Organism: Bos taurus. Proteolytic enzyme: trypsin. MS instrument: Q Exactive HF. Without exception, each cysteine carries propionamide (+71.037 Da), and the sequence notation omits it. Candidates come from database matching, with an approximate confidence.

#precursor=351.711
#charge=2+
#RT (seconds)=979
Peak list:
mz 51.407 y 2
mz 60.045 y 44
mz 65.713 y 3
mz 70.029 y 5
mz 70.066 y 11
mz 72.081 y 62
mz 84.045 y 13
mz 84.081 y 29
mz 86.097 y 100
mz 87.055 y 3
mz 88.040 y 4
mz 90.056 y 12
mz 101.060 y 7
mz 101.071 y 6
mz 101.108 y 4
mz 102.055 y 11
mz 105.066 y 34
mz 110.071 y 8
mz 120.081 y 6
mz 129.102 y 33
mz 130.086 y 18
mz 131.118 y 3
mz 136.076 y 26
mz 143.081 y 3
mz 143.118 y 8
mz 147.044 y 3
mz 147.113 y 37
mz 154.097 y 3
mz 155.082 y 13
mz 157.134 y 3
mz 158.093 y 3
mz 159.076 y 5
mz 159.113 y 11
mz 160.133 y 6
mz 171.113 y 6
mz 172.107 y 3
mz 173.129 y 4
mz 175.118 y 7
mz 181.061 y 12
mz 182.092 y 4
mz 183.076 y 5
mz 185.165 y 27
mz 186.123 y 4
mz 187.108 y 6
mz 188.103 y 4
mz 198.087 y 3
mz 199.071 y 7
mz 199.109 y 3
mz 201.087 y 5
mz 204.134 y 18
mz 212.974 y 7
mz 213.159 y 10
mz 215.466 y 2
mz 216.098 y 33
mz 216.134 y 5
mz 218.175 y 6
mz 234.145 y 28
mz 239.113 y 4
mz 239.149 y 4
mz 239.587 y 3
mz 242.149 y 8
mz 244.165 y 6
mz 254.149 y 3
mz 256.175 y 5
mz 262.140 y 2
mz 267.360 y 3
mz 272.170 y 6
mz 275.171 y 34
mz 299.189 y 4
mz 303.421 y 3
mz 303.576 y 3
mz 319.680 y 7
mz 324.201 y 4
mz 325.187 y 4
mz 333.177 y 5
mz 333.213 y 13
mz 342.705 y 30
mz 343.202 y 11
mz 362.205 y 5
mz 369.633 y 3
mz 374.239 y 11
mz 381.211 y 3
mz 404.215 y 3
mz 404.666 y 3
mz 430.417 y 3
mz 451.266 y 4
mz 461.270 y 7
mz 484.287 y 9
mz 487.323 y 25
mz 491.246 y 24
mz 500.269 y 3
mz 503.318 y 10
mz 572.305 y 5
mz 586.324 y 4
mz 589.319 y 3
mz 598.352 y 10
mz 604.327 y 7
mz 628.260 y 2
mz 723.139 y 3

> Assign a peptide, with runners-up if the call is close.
{"SQLVAGK": "fairly confident"}

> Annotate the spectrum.
147.113 y(1)
204.134 y(2)
275.171 y(3)
374.239 y(4)
487.323 y(5)
244.165 y(5)++
216.098 b(2)
129.102 y(1)-H2O
130.086 y(1)-NH3
186.123 y(2)-H2O
187.108 y(2)-NH3
598.352 y(6)-NH3
198.087 b(2)-H2O
199.071 b(2)-NH3
60.045 a(1)
188.103 a(2)
342.705 precursor-H2O++
143.118 internal-VA-CO
171.113 internal-VA
185.165 internal-LV-CO
213.159 internal-LV
242.149 internal-QL
72.081 V immonium
84.045 Q-NH3 immonium
84.081 K-NH3 immonium
86.097 L/I immonium
101.071 Q immonium
101.108 K immonium

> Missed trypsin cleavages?
Count: 0.